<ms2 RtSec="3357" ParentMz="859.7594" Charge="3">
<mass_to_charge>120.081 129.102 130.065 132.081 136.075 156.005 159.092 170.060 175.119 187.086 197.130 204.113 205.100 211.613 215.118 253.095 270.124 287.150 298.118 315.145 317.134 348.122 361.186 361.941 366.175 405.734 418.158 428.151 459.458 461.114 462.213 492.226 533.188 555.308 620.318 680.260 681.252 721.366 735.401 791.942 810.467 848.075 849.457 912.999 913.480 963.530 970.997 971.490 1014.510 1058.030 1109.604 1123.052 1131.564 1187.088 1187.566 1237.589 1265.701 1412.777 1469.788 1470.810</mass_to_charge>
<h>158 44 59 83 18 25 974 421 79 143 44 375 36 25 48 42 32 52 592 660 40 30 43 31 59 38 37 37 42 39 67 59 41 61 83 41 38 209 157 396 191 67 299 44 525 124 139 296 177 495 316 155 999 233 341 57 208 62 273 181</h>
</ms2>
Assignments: y1 at 175.119; y3 at 361.186; y4 at 492.226; y5 at 620.318; y6 at 721.366; y7 at 849.457; y9 at 1109.604; y9^2 at 555.308; y11 at 1265.701; y12 at 1412.777; y13 at 1469.788; y13^2 at 735.401; y14^2 at 791.942; y17^2 at 913.480; y18^2 at 970.997; y19^2 at 1014.510; y20^2 at 1058.030; y21^2 at 1131.564; b2 at 315.145; b3 at 462.213; y21-NH3^2 at 1123.052; y22-NH3^2 at 1187.088; b2-NH3 at 298.118; a2 at 287.150; Imm-F at 120.081; Imm-W at 159.092; y18^2 isotope at 971.490
Interpretation: WQFSSDGADIGFGVFLKTKMGER picked at isotope +1
Estimated confidence: strong, 90%
Explained intensity: 73%
Cleavages seen: 16 of 22
From protein: SEC14-like protein 3 (SEC14L3, Q9UDX4)
Residues: 305-327
Neutral mass: 2576.256 Da (M+1 peak)

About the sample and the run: Sampled organism(s): Homo sapiens. Digestion: trypsin. The peptide ions were fragmented by HCD.